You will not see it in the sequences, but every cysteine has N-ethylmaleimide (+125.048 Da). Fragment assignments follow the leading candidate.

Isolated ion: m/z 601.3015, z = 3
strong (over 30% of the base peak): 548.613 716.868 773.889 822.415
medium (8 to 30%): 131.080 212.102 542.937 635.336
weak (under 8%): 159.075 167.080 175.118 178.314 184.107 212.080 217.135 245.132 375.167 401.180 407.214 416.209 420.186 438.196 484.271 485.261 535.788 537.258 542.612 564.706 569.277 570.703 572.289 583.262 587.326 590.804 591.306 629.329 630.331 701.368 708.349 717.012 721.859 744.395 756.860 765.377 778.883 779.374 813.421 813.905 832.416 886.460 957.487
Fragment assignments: 175.118 -> y_1 +R, 587.326 -> y_5, 813.421 -> y_7 +PE, 407.214 -> y_7^2, 485.261 -> y_8^2 +R, 535.788 -> y_9^2 +T, 635.336 -> y_11^2 +AQ, 716.868 -> y_12^2 +Y, 773.889 -> y_13^2 +N, 822.415 -> y_14^2 +P, 548.613 -> y_14^3, 572.289 -> y_15^3 +A, 159.075 -> b_2 +SA, 591.306 -> y_10-17^2, 708.349 -> y_12-17^2, 765.377 -> y_13-17^2, 813.905 -> y_14-17^2, 131.080 -> a_2, 184.107 -> internal PN-28, 212.102 -> internal PN, 375.167 -> internal PNY
Rank 1: SAPNYAQTRPENVQAR (99%)
Calculated mass: 1800.8867 Da
Mass error: -2.2 ppm
Observed mass: 1800.883 Da

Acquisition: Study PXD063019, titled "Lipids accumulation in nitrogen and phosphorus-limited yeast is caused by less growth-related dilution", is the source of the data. The study covers Yarrowia lipolytica and Rhodotorula toruloides. Sample conditions: strain: IFO0880; material: cells; method: label-free data-dependent acquisition, Orbitrap Fusion Lumos. Proteolytic enzyme: trypsin. Which fragmentation method? HCD.